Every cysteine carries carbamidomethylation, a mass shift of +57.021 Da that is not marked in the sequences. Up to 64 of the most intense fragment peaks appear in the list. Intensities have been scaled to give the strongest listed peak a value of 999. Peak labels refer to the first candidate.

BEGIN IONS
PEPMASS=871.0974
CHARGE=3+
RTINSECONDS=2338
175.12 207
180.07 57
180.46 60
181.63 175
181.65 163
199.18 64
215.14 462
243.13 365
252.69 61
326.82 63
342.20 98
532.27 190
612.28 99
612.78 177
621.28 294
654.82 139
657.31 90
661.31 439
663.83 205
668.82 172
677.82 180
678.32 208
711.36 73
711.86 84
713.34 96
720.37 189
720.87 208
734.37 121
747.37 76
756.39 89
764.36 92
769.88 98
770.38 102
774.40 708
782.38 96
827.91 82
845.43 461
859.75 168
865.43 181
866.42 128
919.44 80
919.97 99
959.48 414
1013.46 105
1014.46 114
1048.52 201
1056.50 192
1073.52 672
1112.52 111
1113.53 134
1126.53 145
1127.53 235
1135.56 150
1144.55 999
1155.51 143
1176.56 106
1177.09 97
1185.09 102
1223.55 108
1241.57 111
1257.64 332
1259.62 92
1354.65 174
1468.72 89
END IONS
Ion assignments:
y1 +R	175.12
y4 +EID	532.27
y5 +E	661.31
y6 +I	774.40
y7 +A	845.43
y8 +N	959.48
y9 +N	1073.52
y10 +A	1144.55
y11 +I	1257.64
y18(2+)	1048.52
y20(2+) +SS	1135.56
y21(2+) +V	1185.09
b2 +EI	243.13
b3 +V	342.20
b10	1126.53
b11 +D	1241.57
b11(2+)	621.28
b12 +I	1354.65
b12(2+)	677.82
b13(2+) +I	734.37
b14(2+) +A	769.88
b17(2+) +NNA	919.44
y6-H2O	756.39
y9-NH3	1056.50
y10-NH3	1127.53
y13-NH3	1468.72
y21-NH3(2+)	1176.56
b7-H2O	764.36
b11-H2O	1223.55
b11-H2O(2+)	612.28
b12-H2O(2+)	668.82
a2	215.14
precursor-NH3(3+)	865.43
b12(2+) isotope	678.32
Suggested sequence: EIVSSHESKEDIIANNAIEEIDR, probability 99%
Modifications: none; Elemental formula: C109H179N31O43; Calculated mass: 2610.2773 Da; Matched intensity: 71%; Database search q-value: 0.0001; Protein: Protein ERP4 (ERP4, Q12450); Protein positions: 121-143; Protein's organism: Saccharomyces cerevisiae

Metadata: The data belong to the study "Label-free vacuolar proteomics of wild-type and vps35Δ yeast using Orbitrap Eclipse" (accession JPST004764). The material is from Saccharomyces cerevisiae. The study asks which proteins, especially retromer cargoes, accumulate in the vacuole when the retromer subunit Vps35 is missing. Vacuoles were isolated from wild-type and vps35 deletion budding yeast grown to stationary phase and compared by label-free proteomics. Experimental condition: strain: BY4741; material: isolated vacuoles; genotype: vps35 deletion; time: stationary phase. Proteins were cut into peptides with trypsin. Acquisition: HCD on Orbitrap Eclipse.